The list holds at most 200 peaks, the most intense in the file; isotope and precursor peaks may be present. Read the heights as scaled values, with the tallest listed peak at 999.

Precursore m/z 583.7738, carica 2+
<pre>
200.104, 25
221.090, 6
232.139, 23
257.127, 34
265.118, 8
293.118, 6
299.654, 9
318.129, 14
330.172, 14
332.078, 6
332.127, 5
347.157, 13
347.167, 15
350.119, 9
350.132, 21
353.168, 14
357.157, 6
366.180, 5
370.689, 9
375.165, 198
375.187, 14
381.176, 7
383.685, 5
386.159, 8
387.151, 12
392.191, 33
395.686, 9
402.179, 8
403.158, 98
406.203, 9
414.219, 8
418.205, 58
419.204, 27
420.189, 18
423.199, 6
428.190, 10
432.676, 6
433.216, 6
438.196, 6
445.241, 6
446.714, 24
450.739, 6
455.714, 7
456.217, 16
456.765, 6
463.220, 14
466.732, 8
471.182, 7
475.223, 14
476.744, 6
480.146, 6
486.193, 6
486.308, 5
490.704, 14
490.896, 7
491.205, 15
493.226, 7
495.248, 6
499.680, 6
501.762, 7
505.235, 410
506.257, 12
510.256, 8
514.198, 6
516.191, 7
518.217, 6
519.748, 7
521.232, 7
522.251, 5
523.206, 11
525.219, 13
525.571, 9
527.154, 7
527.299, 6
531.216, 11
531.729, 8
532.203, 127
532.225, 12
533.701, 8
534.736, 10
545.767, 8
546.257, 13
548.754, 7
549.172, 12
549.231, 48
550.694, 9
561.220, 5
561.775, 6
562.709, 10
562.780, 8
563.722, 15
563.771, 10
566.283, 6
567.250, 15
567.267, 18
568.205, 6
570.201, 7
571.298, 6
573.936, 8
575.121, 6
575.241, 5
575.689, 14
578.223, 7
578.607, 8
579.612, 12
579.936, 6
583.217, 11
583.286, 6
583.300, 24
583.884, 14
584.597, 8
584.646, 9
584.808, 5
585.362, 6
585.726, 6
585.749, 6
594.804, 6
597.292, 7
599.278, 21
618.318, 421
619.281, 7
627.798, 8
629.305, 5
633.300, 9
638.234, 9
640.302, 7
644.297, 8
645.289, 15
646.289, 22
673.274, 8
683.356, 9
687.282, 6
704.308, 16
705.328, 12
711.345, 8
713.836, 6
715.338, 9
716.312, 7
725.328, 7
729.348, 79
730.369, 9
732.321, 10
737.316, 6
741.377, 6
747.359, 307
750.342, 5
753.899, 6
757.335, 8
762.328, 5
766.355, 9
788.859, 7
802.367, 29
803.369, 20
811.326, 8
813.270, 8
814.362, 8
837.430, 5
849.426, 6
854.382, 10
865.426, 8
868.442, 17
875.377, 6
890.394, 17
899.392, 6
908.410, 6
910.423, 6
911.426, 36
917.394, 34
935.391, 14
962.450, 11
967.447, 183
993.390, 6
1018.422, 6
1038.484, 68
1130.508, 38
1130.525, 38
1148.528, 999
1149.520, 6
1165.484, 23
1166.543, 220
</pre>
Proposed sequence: QAGYELSADGR
Probability correct: 99%
Calculated monoisotopic mass: 1165.5364 Da | Precursor mass error: -2.8 ppm | Bond coverage: 9 of 10 | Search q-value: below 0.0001 | Protein: YD repeat protein (Amuc_1143, B2UR84) | Position in protein: 1369-1379 | Taxon: Akkermansia muciniphila | Order not shown by the fragments: G10-R11
Fragment matches: 200.104 (b2), 221.090 (int GY), 232.139 (y2), 257.127 (b3), 347.167 (y3), 350.132 (int GYE), 392.191 (a4), 402.179 (b4-H2O), 403.158 (b4-NH3), 418.205 (y4), 420.189 (b4), 446.714 (y8-H2O^2), 455.714 (y8^2), 463.220 (int GYEL), 475.223 (y9-H2O^2), 493.226 (int YELS), 505.235 (y5), 519.748 (y10^2), 521.232 (a5), 531.216 (b5-H2O), 532.203 (b5-NH3), 549.231 (b5), 618.318 (y6), 644.297 (b6-H2O), 645.289 (b6-NH3), 729.348 (y7-H2O), 732.321 (b7-NH3), 747.359 (y7), 802.367 (b8-H2O), 803.369 (b8-H2O isotope), 910.423 (y8), 917.394 (b9-H2O), 935.391 (b9), 967.447 (y9), 1038.484 (y10), 1166.543 (parent)

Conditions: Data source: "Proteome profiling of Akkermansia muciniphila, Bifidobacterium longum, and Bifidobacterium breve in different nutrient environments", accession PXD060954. The specimen is from Akkermansia muciniphila ATCC BAA-835. Sample details: strain: ATCC BAA-835; treatment: monoculture; medium: BHI base medium; material: cell pellet; time: 24 h. Peptides were generated by digestion with trypsin. The measurements were made on timsTOF Pro.